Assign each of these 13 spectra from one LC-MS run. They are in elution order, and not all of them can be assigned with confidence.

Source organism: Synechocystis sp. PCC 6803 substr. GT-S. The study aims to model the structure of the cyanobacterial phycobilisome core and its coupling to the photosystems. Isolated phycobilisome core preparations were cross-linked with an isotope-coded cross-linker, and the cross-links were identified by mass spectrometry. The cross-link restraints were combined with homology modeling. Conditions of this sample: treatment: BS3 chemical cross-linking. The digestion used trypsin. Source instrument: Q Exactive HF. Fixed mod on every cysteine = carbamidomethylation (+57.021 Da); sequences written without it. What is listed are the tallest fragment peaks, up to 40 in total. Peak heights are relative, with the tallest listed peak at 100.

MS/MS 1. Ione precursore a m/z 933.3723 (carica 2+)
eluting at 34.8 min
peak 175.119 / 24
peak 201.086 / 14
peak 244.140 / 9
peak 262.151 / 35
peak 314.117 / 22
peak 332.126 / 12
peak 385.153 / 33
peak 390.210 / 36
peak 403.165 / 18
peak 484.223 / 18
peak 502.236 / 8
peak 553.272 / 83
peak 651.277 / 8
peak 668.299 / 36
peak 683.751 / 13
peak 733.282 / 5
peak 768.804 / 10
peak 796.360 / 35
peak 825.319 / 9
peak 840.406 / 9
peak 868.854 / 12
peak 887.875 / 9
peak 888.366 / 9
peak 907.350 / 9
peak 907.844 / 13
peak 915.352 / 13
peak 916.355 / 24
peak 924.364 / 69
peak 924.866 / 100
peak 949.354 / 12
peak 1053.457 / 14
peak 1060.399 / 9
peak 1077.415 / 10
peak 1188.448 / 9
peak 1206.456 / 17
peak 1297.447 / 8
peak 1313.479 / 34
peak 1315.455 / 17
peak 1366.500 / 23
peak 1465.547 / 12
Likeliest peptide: EAMAVCEQEQDYQSR + a sodium ion in place of a proton (+21.982 Da) (site open)
Certainty: strong
Next best: -
Measured neutral mass: 1864.730 Da
Fragment annotation: 175.12 y1, 201.09 b2, 244.14 y2-H2O, 262.15 y2, 314.12 b3-H2O, 332.13 b3, 385.15 b4-H2O, 390.21 y3, 403.17 b4, 484.22 b5-H2O, 502.24 b5, 553.27 y4, 651.28 y5-NH3, 668.30 y5, 796.36 y6, 868.85 y14(2+), 924.36 p-H2O(2+), 924.87 p-NH3(2+), 1053.46 y8, 1313.48 b11

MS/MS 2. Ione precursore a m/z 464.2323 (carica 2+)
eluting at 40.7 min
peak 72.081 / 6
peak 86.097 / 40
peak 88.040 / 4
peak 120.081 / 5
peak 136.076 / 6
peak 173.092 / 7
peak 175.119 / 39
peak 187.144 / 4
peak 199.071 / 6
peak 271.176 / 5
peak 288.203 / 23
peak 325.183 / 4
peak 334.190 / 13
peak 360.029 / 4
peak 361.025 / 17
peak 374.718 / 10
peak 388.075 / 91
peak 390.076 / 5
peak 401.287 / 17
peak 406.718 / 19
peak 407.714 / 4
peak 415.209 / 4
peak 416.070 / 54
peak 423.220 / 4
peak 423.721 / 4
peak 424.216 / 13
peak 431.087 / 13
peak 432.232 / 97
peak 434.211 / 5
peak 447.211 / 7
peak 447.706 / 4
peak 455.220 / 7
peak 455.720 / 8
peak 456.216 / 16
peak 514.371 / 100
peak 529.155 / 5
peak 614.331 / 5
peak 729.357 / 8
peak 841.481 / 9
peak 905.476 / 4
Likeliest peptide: DM(+15.99)EIILR with a sodium ion in place of a proton (+21.982 Da) (unlocalised)
Certainty: strong
Next best: -
Measured neutral mass: 926.450 Da
Fragment annotation: 86.10 L/I immonium, 88.04 a1, 175.12 y1, 199.07 b2-CH4SO, 271.18 y2-NH3, 288.20 y2, 374.72 y6-CH4SO(2+), 401.29 y3, 406.72 y6(2+), 432.23 p-CH4SO(2+), 455.72 p-NH3(2+), 514.37 y4

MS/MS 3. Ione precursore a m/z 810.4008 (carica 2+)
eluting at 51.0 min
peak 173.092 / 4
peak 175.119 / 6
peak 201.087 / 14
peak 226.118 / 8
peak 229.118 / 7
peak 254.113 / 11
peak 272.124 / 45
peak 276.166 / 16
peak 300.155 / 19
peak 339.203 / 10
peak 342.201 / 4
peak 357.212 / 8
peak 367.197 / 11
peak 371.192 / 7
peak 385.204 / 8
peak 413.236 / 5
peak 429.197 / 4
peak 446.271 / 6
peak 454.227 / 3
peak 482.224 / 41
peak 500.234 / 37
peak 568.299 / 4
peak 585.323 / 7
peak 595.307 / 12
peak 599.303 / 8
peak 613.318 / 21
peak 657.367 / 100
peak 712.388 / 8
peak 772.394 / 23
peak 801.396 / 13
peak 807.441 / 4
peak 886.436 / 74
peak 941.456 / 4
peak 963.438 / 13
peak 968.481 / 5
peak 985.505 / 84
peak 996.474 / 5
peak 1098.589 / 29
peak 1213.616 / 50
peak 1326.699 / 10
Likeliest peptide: EAALDIVNDPNGITR + a sodium ion in place of a proton (+21.982 Da) (site open)
Certainty: strong
Next best: -
Measured neutral mass: 1618.787 Da
Fragment annotation: 175.12 y1, 229.12 LD internal, 276.17 y2, 300.16 ALD internal, 342.20 LDI internal, 371.19 AALD internal, 413.24 ALDI internal, 446.27 y4, 657.37 y6, 772.39 y7, 801.40 p-H2O(2+), 886.44 y8, 963.44 b9, 968.48 y9-NH3, 985.51 y9, 1098.59 y10, 1213.62 y11, 1326.70 y12

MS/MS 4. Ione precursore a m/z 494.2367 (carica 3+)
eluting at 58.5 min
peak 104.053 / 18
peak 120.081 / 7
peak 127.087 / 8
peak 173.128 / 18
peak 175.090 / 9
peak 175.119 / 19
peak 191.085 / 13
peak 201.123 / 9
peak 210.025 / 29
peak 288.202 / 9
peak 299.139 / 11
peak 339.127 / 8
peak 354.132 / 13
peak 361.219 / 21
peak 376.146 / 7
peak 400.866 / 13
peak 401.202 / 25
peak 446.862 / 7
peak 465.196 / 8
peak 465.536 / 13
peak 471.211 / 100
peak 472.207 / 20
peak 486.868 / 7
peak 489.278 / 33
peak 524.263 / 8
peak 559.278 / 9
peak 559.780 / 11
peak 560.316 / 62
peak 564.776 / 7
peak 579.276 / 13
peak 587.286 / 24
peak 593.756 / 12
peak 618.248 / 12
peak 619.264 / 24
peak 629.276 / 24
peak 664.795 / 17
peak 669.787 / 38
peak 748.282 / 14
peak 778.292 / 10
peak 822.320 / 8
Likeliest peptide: SLGTPIEAVAQSVR with an iron(III) ion in place of three protons (+52.911 Da) (unlocalised)
Certainty: weak
Next best: -
Measured neutral mass: 1479.688 Da
Fragment annotation: 173.13 a2, 175.12 y1, 201.12 b2, 361.22 y3, 489.28 y4, 560.32 y5, 822.32 b8

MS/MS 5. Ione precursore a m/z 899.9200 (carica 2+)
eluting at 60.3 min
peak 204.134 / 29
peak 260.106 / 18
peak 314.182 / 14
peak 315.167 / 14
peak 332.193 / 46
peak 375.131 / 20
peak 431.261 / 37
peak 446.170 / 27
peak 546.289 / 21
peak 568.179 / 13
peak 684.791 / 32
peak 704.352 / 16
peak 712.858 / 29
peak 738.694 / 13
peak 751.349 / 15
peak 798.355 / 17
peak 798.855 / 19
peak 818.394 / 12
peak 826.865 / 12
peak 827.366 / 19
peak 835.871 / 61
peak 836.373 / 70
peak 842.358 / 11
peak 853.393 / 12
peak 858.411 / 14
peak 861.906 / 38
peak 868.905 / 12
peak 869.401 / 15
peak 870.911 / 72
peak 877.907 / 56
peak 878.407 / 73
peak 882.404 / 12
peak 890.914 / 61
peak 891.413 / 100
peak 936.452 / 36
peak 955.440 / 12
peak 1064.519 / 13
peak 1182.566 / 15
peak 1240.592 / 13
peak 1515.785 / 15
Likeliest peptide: not identified
Measured neutral mass: 1797.825 Da

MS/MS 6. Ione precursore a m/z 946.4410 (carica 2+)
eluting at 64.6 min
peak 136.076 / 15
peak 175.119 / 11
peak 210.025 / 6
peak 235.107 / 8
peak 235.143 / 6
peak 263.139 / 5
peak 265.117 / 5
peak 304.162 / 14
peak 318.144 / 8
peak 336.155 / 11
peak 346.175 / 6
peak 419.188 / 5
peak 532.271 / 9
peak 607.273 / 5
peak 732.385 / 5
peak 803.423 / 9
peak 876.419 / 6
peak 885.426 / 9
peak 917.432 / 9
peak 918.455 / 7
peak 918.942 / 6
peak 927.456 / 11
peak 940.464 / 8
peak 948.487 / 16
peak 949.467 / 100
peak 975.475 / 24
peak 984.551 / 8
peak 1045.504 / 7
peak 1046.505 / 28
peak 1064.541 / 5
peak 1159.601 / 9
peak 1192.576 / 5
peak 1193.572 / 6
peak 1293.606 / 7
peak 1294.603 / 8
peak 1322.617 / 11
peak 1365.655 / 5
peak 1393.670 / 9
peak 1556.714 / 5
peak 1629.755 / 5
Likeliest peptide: YATYAM(+31.99)LAGDASILDER
Certainty: strong
Next best: -
Elemental formula: C81H126N20O30S | Monoisotopic mass: 1890.8669 Da | Explained intensity: 44% | Cleavages seen: 14 of 16 | Measured neutral mass: 1890.867 Da
Fragment annotation: 136.08 Y immonium, 175.12 y1, 235.11 b2, 265.12 TY internal, 304.16 y2, 318.14 b3-H2O, 336.16 b3, 419.19 y3, 532.27 y4, 732.39 y6, 803.42 y7, 918.46 y8, 975.48 y9, 1046.51 y10, 1159.60 y11, 1322.62 y12, 1393.67 y13, 1556.71 y14

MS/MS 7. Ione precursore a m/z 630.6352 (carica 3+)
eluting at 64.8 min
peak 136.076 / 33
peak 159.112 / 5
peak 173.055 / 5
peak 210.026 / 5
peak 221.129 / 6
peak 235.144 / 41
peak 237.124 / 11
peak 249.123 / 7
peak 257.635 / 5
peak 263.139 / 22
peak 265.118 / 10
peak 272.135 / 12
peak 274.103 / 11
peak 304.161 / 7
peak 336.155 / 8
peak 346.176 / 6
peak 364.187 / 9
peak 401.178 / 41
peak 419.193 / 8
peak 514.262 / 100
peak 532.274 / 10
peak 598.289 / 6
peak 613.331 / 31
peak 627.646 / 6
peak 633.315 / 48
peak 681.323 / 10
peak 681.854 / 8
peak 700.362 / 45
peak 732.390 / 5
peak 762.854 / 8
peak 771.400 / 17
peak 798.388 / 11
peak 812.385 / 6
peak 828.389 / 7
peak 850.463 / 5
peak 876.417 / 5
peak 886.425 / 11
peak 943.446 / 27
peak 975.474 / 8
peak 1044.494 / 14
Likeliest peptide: no reliable match
Measured neutral mass: 1888.884 Da

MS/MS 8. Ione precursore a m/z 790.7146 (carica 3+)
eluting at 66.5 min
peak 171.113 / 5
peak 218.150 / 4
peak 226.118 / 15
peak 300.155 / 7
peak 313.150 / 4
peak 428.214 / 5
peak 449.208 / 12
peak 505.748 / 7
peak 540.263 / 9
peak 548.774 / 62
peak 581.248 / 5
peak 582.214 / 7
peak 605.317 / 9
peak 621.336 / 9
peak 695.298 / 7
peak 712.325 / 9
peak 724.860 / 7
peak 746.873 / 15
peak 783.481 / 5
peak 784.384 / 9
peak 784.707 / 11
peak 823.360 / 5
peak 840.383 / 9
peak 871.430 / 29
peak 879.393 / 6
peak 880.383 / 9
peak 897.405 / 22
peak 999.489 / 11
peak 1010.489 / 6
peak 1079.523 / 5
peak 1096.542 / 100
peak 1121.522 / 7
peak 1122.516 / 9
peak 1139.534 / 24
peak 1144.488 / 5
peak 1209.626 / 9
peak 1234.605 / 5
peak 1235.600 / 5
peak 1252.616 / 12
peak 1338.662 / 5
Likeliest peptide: QGPSNDIQGLELPQSYFNAAAK, carrying a sodium ion in place of a proton (+21.982 Da) at an undetermined site
Certainty: strong
Next best: -
Measured neutral mass: 2369.122 Da
Fragment annotation: 171.11 GL internal, 218.15 y2, 226.12 PQ internal, 313.15 PQS internal, 540.26 y10-NH3(2+), 548.77 y10(2+), 582.21 b6-NH3, 605.32 y11(2+), 621.34 y6, 695.30 b7-NH3, 712.33 b7, 784.71 p-H2O(3+), 823.36 b8-NH3, 840.38 b8, 871.43 y8, 879.39 b9-H2O, 880.38 b9-NH3, 897.41 b9, 999.49 y9, 1010.49 b10, 1079.52 y10-NH3, 1096.54 y10, 1144.49 b11-NH3, 1209.63 y11

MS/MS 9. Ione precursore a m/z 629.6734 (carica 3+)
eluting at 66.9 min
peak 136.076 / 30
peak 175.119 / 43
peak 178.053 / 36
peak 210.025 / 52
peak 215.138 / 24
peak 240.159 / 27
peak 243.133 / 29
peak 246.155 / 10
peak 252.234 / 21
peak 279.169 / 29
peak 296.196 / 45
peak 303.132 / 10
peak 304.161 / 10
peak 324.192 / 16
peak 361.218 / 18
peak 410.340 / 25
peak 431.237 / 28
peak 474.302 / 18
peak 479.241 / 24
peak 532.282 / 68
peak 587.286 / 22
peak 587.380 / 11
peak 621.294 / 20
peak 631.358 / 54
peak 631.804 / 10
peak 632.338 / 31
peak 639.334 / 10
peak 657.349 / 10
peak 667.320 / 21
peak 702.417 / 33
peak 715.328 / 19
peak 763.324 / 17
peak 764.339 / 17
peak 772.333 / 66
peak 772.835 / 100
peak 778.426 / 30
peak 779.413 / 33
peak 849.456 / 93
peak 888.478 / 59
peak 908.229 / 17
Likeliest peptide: LEIAETLTQN(+0.98)ADLIVSR
Certainty: strong
Next best: -
Elemental formula: C81H139N21O30 | Monoisotopic mass: 1885.9997 Da | Explained intensity: 21% | Cleavages seen: 8 of 16 | Measured neutral mass: 1885.998 Da
Fragment annotation: 175.12 y1, 215.14 a2, 243.13 b2, 361.22 y3, 474.30 y4, 587.38 y5, 639.33 b6-H2O, 657.35 b6, 702.42 y6, 888.48 y8

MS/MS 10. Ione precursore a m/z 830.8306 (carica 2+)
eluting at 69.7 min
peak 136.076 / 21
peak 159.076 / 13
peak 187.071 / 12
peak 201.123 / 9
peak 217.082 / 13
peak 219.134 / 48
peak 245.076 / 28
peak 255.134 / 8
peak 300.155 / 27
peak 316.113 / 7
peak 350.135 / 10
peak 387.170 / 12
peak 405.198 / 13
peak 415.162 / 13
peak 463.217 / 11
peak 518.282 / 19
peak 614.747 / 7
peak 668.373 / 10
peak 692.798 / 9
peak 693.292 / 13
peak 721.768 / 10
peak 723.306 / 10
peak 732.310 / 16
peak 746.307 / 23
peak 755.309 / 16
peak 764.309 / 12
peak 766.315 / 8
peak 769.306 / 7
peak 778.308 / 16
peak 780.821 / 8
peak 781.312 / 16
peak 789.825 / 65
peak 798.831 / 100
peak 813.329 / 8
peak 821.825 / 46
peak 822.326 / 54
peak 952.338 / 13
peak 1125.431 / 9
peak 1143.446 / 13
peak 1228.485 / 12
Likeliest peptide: EM(+15.99)GVYLDYICSGLS and a calcium ion in place of two protons (+37.947 Da), position not fixed by the fragments
Certainty: weak
Next best: -
Measured neutral mass: 1659.647 Da
Fragment annotation: 136.08 Y immonium, 201.12 y2-H2O, 219.13 y2, 415.16 b4-H2O, 798.83 p-CH4SO(2+), 821.83 p-H2O(2+), 822.33 p-NH3(2+), 952.34 y8, 1228.49 y10

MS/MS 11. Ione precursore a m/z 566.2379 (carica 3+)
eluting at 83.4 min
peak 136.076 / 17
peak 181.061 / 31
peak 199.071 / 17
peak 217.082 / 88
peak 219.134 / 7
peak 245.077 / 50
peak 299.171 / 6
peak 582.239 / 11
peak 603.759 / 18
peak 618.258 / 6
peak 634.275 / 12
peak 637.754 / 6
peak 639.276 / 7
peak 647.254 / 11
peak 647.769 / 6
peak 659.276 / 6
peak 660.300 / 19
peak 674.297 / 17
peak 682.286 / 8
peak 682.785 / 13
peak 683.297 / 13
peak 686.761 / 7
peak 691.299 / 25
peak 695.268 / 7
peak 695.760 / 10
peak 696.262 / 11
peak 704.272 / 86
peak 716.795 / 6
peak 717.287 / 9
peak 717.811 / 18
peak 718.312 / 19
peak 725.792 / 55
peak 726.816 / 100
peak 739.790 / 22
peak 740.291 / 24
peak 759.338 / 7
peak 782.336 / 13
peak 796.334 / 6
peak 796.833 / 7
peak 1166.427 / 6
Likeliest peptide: DEANSYLDYAINALS + a calcium ion in place of two protons (+37.947 Da) (site open)
Certainty: weak
Next best: -
Measured neutral mass: 1695.692 Da
Fragment annotation: 136.08 Y immonium, 217.08 a2, 219.13 y2, 245.08 b2

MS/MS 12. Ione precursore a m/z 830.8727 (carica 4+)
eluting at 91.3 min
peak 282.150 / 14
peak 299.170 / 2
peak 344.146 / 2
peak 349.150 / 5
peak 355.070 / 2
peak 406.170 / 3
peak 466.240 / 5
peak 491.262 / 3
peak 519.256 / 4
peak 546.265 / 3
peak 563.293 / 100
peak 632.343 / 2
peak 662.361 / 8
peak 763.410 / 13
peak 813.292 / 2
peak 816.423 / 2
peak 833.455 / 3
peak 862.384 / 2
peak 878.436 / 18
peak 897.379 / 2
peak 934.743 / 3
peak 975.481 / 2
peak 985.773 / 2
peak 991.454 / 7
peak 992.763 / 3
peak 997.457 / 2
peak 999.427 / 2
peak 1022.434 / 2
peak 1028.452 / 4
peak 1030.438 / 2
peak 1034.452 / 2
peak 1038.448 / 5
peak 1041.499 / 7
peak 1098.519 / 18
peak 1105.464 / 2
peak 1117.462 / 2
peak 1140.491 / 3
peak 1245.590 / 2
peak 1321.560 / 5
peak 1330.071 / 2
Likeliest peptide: GYQGLIDDLLNSDEYLNNFGYDTVPYQR and a calcium ion in place of two protons (+37.947 Da), position not fixed by the fragments
Certainty: strong
Next best: -
Measured neutral mass: 3319.462 Da
Fragment annotation: 282.15 y4(2+), 299.17 QGL internal, 344.15 IDD internal, 349.15 b3, 406.17 b4, 466.24 y3, 491.26 a5, 519.26 b5, 546.27 y4-NH3, 563.29 y4, 632.34 b6, 662.36 y5, 763.41 y6, 878.44 y7, 975.48 b9, 1041.50 y8, 1098.52 y9, 1245.59 y10

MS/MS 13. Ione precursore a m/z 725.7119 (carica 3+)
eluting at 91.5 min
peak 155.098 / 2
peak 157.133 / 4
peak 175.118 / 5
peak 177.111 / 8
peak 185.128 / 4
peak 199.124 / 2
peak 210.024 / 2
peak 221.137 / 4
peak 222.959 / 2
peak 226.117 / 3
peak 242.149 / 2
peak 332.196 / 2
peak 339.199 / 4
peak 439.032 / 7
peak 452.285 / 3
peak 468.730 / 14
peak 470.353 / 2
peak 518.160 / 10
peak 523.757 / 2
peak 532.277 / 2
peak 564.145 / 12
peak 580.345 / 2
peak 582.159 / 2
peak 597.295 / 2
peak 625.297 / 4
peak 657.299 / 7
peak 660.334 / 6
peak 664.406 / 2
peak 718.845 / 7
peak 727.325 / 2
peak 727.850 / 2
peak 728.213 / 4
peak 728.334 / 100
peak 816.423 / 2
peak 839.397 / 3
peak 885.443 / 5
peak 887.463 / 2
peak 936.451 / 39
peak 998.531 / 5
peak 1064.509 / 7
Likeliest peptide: no confident match
Measured neutral mass: 2174.114 Da